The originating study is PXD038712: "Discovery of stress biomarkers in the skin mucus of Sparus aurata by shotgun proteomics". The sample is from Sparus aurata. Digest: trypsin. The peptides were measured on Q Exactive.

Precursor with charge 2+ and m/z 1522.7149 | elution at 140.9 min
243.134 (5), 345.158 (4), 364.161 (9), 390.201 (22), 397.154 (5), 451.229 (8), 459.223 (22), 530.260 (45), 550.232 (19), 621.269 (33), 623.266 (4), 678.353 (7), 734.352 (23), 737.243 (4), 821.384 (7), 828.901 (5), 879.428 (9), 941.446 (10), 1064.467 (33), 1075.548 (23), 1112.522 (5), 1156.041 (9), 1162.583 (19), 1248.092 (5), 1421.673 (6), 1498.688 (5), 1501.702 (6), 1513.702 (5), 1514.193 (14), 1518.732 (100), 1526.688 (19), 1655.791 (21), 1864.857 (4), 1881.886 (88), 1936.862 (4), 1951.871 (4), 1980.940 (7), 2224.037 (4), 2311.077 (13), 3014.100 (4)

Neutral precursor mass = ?
It is 3043.415 Da, since (m/z − 1.00728) × 2 gives that value.

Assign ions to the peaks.
451.229 -> y(3), 678.353 -> y(5), 879.428 -> y(7), 1075.548 -> y(9), 1162.583 -> y(10), 1421.673 -> y(12), 1518.732 -> y(13), 1655.791 -> y(14), 1881.886 -> y(16), 941.446 -> y(16)++, 1980.940 -> y(17), 2224.037 -> y(19), 1112.522 -> y(19)++, 2311.077 -> y(20), 1156.041 -> y(20)++, 243.134 -> b(2), 390.201 -> b(3), 550.232 -> b(4), 621.269 -> b(5), 734.352 -> b(6), 821.384 -> b(7), 1064.467 -> b(9), 1526.688 -> b(13), 1501.702 -> y(13)-NH3, 1951.871 -> b(17)-H2O, 1498.688 -> a(13), 1513.702 -> p-H2O++, 1514.193 -> p-NH3++, 345.158 -> internal C(+57.02)AI, 364.161 -> internal PEH

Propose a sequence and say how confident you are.
(+42.01)-SLFC(+57.02)AISNEVPEHPC(+57.02)VSPVSNQVFER, secure

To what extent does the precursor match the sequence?
Computed m/z 1522.7157, giving -0.5 ppm error.

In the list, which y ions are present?
y3, y5, y7, y9, y10, y12, y13, y14, y16, y17, y19 and y20.